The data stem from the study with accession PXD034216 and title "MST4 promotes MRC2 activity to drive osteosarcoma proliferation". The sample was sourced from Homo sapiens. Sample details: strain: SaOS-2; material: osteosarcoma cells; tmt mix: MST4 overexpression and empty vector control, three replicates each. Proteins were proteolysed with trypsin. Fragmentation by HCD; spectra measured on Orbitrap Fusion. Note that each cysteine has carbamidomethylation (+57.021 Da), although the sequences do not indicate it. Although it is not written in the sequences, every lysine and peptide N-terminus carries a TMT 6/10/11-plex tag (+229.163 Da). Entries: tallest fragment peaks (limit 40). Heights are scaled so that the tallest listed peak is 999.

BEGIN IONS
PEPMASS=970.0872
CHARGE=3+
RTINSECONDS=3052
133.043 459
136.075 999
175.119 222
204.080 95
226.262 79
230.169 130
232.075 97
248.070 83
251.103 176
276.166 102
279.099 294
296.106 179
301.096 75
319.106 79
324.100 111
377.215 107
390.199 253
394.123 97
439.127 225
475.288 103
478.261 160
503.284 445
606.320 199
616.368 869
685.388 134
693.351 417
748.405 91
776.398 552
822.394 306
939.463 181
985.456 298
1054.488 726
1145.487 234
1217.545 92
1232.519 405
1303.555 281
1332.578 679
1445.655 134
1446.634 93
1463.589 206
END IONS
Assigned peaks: 133.043 (immonium C(cam)), 136.075 (immonium Y), 175.119 (y1), 204.080 (int. CA-CO), 230.169 (whole tag), 232.075 (int. CA), 248.070 (int. SC), 251.103 (int. YD-CO), 276.166 (y2), 279.099 (int. YD), 296.106 (int. CY-CO), 301.096 (int. CAS-H2O), 319.106 (int. CAS), 324.100 (int. CY), 377.215 (y3), 390.199 (b1), 394.123 (int. DYD), 439.127 (int. CYD), 475.288 (a2), 478.261 (y4), 503.284 (b2), 606.320 (y6), 616.368 (b3), 693.351 (y7), 748.405 (a4), 776.398 (b4), 822.394 (y8), 939.463 (b5), 985.456 (y9), 1054.488 (b6), 1145.487 (y10), 1217.545 (b7), 1232.519 (y11), 1303.555 (y12), 1332.578 (b8), 1445.655 (b9), 1463.589 (y13)
Best hit: CLICYDYDLCASCYESGATTTR [0.99]
Modifications: only the fixed ones
Formula: C118[13C]4H187N30[15N]O43S4
Calculated monoisotopic mass: 2907.2386 Da
Precursor mass error: +0.4 ppm
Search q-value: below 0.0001
Taxon: Homo sapiens
Observed mass: 2907.240 Da